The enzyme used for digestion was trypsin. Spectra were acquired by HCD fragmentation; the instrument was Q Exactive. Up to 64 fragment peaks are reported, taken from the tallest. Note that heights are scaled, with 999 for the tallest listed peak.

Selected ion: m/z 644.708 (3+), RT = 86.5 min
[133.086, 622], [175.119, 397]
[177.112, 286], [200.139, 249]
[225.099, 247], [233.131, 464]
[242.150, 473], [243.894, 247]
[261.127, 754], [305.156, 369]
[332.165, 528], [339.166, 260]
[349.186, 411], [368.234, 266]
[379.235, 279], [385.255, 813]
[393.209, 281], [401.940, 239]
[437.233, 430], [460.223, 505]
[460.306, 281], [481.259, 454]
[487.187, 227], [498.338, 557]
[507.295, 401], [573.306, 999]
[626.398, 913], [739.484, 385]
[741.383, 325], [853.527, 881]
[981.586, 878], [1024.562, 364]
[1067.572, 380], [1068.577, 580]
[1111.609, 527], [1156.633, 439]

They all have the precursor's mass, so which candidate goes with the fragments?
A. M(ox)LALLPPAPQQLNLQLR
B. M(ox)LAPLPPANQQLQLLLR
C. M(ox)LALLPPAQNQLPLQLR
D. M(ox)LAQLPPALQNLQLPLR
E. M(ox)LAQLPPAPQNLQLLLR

Option D: M(ox)LAQLPPALQNLQLPLR.

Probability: 99%
Assignments: 175.119 = y1; 385.255 = y3; 498.338 = y4; 626.398 = y5; 739.484 = y6; 853.527 = y7; 981.586 = y8; 261.127 = b2; 332.165 = b3; 460.223 = b4; 573.306 = b5; 233.131 = a2; 242.150 = internal QL; 379.235 = internal LPPA; 507.295 = internal PPALQ